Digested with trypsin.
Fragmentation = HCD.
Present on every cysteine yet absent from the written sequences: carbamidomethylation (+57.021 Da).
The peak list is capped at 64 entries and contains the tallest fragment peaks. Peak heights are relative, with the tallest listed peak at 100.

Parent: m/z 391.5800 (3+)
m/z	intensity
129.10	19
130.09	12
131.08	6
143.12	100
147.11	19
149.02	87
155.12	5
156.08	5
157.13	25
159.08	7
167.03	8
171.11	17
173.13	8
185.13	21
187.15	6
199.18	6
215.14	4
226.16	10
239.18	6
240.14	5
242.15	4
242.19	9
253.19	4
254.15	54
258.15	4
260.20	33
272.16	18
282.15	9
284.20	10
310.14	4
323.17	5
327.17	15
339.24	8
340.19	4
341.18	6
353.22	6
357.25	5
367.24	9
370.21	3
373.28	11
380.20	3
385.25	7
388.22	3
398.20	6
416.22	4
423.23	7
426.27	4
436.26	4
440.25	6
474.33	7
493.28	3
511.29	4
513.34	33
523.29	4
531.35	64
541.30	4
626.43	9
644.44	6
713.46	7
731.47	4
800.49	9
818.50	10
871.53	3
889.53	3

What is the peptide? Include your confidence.
GIIASSIGTILK [secure]

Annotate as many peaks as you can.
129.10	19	y1-H2O
130.09	12	y1-NH3
131.08	6	int. AS-CO
143.12	100	a2
147.11	19	y1
149.02	87	unassigned
155.12	5	unassigned
156.08	5	unassigned
157.13	25	int. IA-CO
159.08	7	int. AS
167.03	8	unassigned
171.11	17	b2
173.13	8	unassigned
185.13	21	int. IA
187.15	6	y3 2+
199.18	6	unassigned
215.14	4	int. TI
226.16	10	unassigned
239.18	6	unassigned
240.14	5	int. SIG-H2O
242.15	4	unassigned
242.19	9	y2-H2O
253.19	4	unassigned
254.15	54	int. IAS-H2O
258.15	4	int. SIG
260.20	33	y2
272.16	18	int. IAS
282.15	9	unassigned
284.20	10	b3
310.14	4	unassigned
323.17	5	unassigned
327.17	15	unassigned
339.24	8	unassigned
340.19	4	unassigned
341.18	6	unassigned
353.22	6	unassigned
357.25	5	unassigned
367.24	9	unassigned
370.21	3	unassigned
373.28	11	y3
380.20	3	unassigned
385.25	7	int. IIAS
388.22	3	unassigned
398.20	6	unassigned
416.22	4	unassigned
423.23	7	unassigned
426.27	4	unassigned
436.26	4	unassigned
440.25	6	unassigned
474.33	7	y4
493.28	3	unassigned
511.29	4	b6-H2O
513.34	33	y5-H2O
523.29	4	unassigned
531.35	64	y5
541.30	4	unassigned
626.43	9	y6-H2O
644.44	6	y6
713.46	7	y7-H2O
731.47	4	y7
800.49	9	y8-H2O
818.50	10	y8
871.53	3	y9-H2O
889.53	3	y9

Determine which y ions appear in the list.
y1, y2, y3, y4, y5, y6, y7, y8 and y9.

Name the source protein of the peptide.
CTP synthase 2 (CTPS2, Q9NRF8), residues 17 to 28.

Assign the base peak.
The signal at m/z 143.12 is annotated a2: the first 2 residues (GI), charge 1+, minus CO.

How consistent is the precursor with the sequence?
Theory gives m/z 391.5798; the error is then +0.5 ppm.